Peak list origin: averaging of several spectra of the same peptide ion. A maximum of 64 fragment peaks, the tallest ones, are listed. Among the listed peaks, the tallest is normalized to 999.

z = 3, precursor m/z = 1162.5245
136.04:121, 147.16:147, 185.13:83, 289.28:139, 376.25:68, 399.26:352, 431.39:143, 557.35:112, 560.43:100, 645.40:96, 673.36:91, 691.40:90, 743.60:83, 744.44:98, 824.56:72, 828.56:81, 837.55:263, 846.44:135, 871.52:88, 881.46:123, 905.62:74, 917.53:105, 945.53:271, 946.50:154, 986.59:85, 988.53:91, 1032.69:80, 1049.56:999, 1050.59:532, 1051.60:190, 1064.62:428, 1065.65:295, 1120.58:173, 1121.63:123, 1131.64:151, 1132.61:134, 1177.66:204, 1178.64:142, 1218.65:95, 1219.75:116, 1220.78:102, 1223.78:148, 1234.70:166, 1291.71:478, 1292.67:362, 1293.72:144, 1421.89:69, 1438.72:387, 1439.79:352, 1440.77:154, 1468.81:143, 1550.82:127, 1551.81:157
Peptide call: GEDLHM[Oxidation]FVWSSSASPVSDVFGGGAPDYNEAAAAK, very strong, 99%
Modifications: oxidation on M6; Chemical formula: C153H221N39O53S; Intensity explained: 64%; Bond coverage: 17 of 33
Fragment assignments: 136.04 imm(Y), 147.16 y1, 289.28 y3, 431.39 y5, 560.43 y6, 824.56 b15^2, 837.55 y8, 846.44 b7, 917.53 b17^2 or a8, 945.53 b8, 946.50 b8 iso1, 1032.69 y10-NH3, 1049.56 y10, 1050.59 y10 iso1, 1120.58 y11, 1121.63 y11 iso1, 1131.64 b9, 1132.61 b9 iso1, 1177.66 y12, 1178.64 y12 iso1, 1218.65 b10, 1234.70 y13, 1291.71 y14, 1292.67 y14 iso1, 1421.89 y15-NH3, 1438.72 y15, 1439.79 y15 iso1, 1550.82 b14

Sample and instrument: The biological source of the sample is Zea mays. MS2 fragmentation method: HCD. Low-resolution MS/MS; allow 0.5 m/z on fragment masses.